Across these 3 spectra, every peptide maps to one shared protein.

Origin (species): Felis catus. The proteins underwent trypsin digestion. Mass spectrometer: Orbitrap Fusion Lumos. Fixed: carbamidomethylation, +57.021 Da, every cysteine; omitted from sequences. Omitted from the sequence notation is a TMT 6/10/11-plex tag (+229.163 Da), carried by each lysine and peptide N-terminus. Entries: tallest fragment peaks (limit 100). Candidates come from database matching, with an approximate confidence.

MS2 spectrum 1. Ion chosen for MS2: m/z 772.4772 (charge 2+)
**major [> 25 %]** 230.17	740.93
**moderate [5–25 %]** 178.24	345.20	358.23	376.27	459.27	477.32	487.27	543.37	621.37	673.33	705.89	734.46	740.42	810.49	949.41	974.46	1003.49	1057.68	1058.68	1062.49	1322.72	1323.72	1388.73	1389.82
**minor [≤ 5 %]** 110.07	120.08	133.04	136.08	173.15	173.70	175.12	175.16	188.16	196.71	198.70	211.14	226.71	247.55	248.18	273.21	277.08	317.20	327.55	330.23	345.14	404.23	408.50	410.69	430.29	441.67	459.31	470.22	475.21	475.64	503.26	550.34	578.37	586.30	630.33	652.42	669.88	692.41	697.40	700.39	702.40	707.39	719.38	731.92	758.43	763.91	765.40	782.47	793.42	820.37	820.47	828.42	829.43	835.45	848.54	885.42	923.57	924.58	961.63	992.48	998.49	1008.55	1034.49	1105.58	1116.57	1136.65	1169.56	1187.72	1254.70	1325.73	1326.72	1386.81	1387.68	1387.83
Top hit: QEPLLIGSTK (confidence 99%)
What each peak is: 230.17 is intact tag, 330.23 is a1, 358.23 is b1, 376.27 is y1, 459.27 is a2, 459.31 is y2-H2O, 477.32 is y2, 487.27 is b2, 621.37 is y4, 697.40 is b4, 734.46 is y5, 810.49 is b5, 923.57 is b6, 1057.68 is y8

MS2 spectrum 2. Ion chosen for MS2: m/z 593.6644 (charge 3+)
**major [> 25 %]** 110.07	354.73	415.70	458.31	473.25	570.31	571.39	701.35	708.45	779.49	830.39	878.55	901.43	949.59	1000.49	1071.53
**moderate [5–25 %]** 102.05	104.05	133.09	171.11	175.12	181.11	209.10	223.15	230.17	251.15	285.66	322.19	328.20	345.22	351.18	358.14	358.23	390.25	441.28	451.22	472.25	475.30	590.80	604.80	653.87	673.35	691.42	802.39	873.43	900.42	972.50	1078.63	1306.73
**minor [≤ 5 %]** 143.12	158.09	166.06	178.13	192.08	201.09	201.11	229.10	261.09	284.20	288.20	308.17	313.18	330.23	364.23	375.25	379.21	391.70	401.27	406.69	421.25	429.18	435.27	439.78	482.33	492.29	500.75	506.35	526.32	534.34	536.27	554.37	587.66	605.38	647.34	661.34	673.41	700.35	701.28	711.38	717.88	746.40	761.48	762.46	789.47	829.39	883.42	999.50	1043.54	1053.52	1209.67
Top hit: QDPMEAVAHILGIR (confidence 99%)
What each peak is: 102.05 is imm(E), 104.05 is imm(M), 110.07 is imm(H), 143.12 is int. AV-CO, 158.09 is y1-NH3, 171.11 is int. AV, 175.12 is y1, 181.11 is int. AH-CO, 201.09 is int. EA, 201.11 is int. PM-CO, 209.10 is int. AH, 223.15 is int. HI-CO, 229.10 is int. PM, 230.17 is intact tag, 251.15 is int. HI, 261.09 is int. ME, 284.20 is int. ILG, 288.20 is y2, 308.17 is int. VAH, 322.19 is int. AHI, 328.20 is y3-NH3, 330.23 is a1, 345.22 is y3, 354.73 is y6^2, 358.14 is int. PME, 358.23 is b1, 364.23 is int. HIL, 379.21 is int. AVAH, 390.25 is y7^2, 421.25 is int. VAHI, 429.18 is int. PMEA, 435.27 is int. AHIL, 439.78 is y8^2, 441.28 is y4-NH3, 458.31 is y4, 473.25 is b2, 475.30 is y9^2, 554.37 is y5-NH3, 570.31 is b3, 571.39 is y5, 587.66 is parent-H2O^3, 604.80 is b9^2, 653.87 is y12^2, 661.34 is b10^2, 673.35 is a4, 691.42 is y6-NH3, 701.35 is b4, 708.45 is y6, 711.38 is y13^2, 717.88 is b11^2, 746.40 is b12^2, 762.46 is y7-NH3, 779.49 is y7, 802.39 is a5, 830.39 is b5, 873.43 is a6, 878.55 is y8, 883.42 is b6-H2O, 901.43 is b6, 949.59 is y9, 972.50 is a7, 1000.49 is b7, 1043.54 is a8, 1053.52 is b8-H2O, 1071.53 is b8, 1078.63 is y10, 1209.67 is y11, 1306.73 is y12

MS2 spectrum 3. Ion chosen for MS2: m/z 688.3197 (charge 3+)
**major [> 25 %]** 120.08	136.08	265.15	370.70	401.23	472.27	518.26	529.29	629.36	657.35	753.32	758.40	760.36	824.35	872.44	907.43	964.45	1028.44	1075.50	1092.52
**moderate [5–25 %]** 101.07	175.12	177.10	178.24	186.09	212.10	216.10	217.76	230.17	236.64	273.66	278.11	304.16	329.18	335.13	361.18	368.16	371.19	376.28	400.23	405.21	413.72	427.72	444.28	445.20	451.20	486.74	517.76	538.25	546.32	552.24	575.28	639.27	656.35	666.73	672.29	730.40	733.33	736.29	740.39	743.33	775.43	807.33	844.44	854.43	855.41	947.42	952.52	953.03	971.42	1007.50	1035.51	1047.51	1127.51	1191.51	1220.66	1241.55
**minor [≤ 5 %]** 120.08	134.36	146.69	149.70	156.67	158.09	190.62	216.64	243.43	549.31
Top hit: GNAGQTNYGFANSTM(+15.99)ER (confidence 99%)
What each peak is: 101.07 is imm(Q), 120.08 is imm(F), 136.08 is imm(Y), 158.09 is y1-NH3, 175.12 is y1, 186.09 is int. NA, 216.10 is int. TN, 230.17 is intact tag, 278.11 is int. NY, 304.16 is y2, 335.13 is int. NYG, 368.16 is y6-H2O^2, 401.23 is b2, 444.28 is a3, 451.20 is y3, 472.27 is b3, 529.29 is b4, 552.24 is y4, 575.28 is y5-CH4SO, 629.36 is a5, 639.27 is y5, 657.35 is b5, 730.40 is a6, 736.29 is y6-NH3, 740.39 is b6-H2O, 753.32 is y6, 758.40 is b6, 760.36 is y7-CH4SO, 807.33 is y7-NH3, 824.35 is y7, 844.44 is a7, 854.43 is b7-H2O, 855.41 is b7-NH3, 872.44 is b7, 907.43 is y8-CH4SO, 964.45 is y9-CH4SO, 971.42 is y8, 1028.44 is y9, 1035.51 is b8, 1075.50 is b9-NH3, 1092.52 is b9, 1127.51 is y10-CH4SO, 1191.51 is y10, 1241.55 is y11-CH4SO

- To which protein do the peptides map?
  Fatty acid synthase (FASN, A0ABI7YDG3).